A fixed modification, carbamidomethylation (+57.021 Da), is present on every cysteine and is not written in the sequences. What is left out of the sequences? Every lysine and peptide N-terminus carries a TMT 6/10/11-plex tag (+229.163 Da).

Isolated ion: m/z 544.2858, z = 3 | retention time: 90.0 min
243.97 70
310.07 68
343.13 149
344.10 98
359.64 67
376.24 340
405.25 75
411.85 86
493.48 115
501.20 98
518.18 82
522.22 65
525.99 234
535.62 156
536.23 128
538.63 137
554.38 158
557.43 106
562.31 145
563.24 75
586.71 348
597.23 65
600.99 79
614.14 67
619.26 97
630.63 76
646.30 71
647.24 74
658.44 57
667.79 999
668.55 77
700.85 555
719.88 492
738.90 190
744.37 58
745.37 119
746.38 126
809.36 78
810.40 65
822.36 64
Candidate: GFYPQYGALETR
Confidence: strong, 90%
Next best: none
Formula: C73[13C]4H112N17[15N]O21; Calculated mass: 1629.8354 Da; Explained intensity: 22%; Backbone bonds with an ion: 4 of 11; From protein: KN motif and ankyrin repeat domain-containing protein 2 (KANK2, Q63ZY3); Observed mass: 1629.836 Da
Peaks accounted for: 411.85 is b(5)^2, 493.48 is b(6)^2, 501.20 is y(4)-NH3, 518.18 is y(4) or y(9)^2, 538.63 is p-H2O^3, 557.43 is b(8)^2, 597.23 is b(3), 646.30 is y(6), 719.88 is b(11)-H2O^2, 809.36 is y(7), 822.36 is b(5)

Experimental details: Organism: Homo sapiens. Digestion of the proteins employed trypsin. Note that the data were acquired on Orbitrap Fusion with CID fragmentation. Fragments were measured at unit resolution, so match them within 0.5 m/z.